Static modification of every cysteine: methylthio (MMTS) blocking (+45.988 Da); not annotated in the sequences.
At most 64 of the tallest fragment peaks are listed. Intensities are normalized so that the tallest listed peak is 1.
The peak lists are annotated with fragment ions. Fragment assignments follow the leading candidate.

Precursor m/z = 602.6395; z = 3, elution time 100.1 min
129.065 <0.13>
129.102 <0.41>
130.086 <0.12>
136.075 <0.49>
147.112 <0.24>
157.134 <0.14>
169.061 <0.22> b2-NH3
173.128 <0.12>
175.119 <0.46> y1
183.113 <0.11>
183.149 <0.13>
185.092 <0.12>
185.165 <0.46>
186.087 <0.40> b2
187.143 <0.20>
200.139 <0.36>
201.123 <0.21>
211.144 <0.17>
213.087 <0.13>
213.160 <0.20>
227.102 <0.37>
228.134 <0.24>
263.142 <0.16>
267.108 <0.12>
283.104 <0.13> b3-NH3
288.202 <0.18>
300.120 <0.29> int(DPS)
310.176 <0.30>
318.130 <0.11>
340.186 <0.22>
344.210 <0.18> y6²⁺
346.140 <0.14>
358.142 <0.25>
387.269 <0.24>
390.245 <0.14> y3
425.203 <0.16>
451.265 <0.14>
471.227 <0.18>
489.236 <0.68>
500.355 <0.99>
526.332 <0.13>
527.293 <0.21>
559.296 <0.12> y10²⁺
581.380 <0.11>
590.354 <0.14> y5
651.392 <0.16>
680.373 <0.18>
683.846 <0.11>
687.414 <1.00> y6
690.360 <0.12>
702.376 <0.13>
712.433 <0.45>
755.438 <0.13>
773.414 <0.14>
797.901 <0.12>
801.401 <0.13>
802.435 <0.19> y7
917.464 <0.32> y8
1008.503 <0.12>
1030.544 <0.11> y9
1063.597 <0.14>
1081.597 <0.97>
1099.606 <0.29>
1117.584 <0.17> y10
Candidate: GQNIEFSLDDPSISKR (0.99)
Intensity explained: 25%
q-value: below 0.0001
Protein: Lipid phosphate phosphatase 1 (LPP1, Q04396)
Residues: 42-57
Organism: Saccharomyces cerevisiae

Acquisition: Sample source (organism): Saccharomyces cerevisiae. The sample: material: whole cell lysate, affinity pulldown eluate; medium: YPD; time: mid-exponential phase. Digestion of the proteins employed trypsin. Analysis was carried out on Q Exactive.